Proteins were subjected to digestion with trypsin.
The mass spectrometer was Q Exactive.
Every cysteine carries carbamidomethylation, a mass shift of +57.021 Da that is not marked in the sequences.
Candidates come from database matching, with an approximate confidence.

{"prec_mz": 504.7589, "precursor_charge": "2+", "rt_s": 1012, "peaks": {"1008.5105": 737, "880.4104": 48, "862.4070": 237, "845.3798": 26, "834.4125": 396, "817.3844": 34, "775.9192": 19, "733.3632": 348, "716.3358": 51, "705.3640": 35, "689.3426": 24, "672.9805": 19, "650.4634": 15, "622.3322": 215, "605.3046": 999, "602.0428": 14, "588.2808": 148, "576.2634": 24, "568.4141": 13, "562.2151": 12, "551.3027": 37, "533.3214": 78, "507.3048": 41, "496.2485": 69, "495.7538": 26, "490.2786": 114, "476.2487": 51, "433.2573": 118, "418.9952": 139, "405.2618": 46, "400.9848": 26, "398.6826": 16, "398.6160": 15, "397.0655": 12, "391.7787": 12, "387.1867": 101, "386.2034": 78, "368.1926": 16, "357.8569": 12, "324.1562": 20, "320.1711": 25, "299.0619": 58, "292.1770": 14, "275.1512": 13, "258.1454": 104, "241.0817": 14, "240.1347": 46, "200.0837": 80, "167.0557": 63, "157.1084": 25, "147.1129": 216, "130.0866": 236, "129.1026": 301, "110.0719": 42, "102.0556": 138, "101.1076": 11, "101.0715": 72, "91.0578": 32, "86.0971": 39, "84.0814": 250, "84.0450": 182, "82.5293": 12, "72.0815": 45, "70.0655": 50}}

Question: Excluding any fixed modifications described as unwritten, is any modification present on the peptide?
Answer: The answer is no.

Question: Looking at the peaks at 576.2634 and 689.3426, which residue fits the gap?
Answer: The gap is 113.0792, which matches leucine or isoleucine (L/I), residue mass 113.0841.

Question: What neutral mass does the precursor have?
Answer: Taking the proton mass 1.00728 off the m/z and then multiplying by 2 gives 1007.503 Da.

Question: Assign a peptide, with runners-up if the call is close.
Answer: RYLGDQEK
Estimated confidence: confident, 99%

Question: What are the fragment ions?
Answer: 605.3046 [b5] | 1008.5105 [parent] | 834.4125 [a7] | 733.3632 [b6] | 129.1026 [y1-18] | 84.0814 [imm. K-17] | 862.4070 [b7] | 130.0866 [y1-17] | 147.1129 [y1] | 84.0450 [imm. E-18] | 588.2808 [b5-17] | 102.0556 [imm. E] | 433.2573 [b3] | 490.2786 [b4] | 258.1454 [y2-18] | 387.1867 [y3-17] | 386.2034 [y3-18] | 101.0715 [imm. Q] | 496.2485 [parent-17(2+)] | 716.3358 [b6-17] | 405.2618 [a3] | 86.0971 [imm. L/I] | 705.3640 [a6] | 845.3798 [b7-17] | 495.7538 [parent-18(2+)] | 320.1711 [b2] | 689.3426 [y6] | 576.2634 [y5] | 292.1770 [a2] | 101.1076 [imm. K]

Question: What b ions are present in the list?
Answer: b2, b3, b4, b5, b6 and b7.

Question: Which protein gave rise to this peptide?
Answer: 2,3-bisphosphoglycerate-dependent phosphoglycerate mutase (gpmA, A0A0B7GTS8, Treponema phagedenis), residues 225 to 232.

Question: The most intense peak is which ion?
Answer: m/z 605.3046: b5, the first 5 residues (RYLGD), charge 1+.

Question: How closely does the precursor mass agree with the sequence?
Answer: Using the theoretical m/z of 504.7591, one obtains an error of -0.4 ppm.